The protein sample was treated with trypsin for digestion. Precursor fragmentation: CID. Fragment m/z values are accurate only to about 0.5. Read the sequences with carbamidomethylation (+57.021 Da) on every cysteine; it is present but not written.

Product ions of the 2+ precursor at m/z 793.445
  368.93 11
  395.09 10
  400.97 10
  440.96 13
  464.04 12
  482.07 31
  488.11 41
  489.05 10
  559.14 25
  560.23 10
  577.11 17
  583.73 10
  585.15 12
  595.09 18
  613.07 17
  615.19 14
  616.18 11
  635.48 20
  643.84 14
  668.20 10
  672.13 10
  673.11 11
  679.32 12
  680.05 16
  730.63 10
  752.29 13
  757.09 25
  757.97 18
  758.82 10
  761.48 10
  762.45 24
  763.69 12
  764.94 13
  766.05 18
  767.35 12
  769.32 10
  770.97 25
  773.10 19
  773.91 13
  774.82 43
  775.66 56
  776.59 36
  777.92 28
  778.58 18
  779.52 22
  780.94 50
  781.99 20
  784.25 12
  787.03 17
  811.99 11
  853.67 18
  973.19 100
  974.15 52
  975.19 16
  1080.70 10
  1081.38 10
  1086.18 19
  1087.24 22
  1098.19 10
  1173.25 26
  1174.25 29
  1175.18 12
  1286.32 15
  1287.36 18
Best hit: EGILSIWDIADIIK 0.99
Modified residues: none
Bonds covered: 8 of 13
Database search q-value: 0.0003
Residues the ladder does not order: E1-I3, D11-K14
What each peak is:
y8: 973.19
y8 M+1: 974.15
y4: 488.11
b5-18: 482.07
y10: 1173.25
y5: 559.14
y9: 1086.18
b6-18: 595.09
b6: 613.07
y7: 787.03
y11: 1286.32
y11(2+): 643.84
a6: 585.15
prec-18(2+): 784.25
y5 M+1: 560.23
y4 M+1: 489.05
b4-18: 395.09
y6: 672.13
b10: 1098.19